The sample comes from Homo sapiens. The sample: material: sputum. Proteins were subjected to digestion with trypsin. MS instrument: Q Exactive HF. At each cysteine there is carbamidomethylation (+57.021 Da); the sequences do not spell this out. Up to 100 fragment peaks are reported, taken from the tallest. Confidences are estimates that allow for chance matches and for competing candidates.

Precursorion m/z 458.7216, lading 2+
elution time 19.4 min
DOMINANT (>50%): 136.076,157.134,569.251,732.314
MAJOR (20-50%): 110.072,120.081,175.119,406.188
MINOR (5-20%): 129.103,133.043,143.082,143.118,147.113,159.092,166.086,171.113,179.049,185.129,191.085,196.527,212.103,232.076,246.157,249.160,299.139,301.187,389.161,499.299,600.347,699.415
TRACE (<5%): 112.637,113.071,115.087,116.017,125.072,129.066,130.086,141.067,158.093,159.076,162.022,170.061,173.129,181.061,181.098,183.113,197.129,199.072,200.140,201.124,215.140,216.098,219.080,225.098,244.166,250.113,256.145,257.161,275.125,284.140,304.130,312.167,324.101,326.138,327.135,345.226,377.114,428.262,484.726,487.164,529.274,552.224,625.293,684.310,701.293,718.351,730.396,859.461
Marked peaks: {"175.119": "y(1) +R", "246.157": "y(2) +A", "406.188": "y(3) +C", "569.251": "y(4) +Y", "732.314": "y(5) +Y", "185.129": "b(2) +AI", "158.093": "y(1)-NH3", "389.161": "y(3)-NH3", "552.224": "y(4)-NH3", "157.134": "a(2)", "232.076": "CA internal", "299.139": "YY-CO internal", "324.101": "YC internal", "327.135": "YY internal", "487.164": "YYC internal", "133.043": "Imm-C(cam)", "136.076": "Imm-Y"}
Top hit: AIYYCAR (confidence 98%)
PTMs: only the fixed ones
Error: +1.5 ppm
Matched intensity: 62%
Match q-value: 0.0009
Observed mass: 915.429 Da
Termini: one end was not made by the enzyme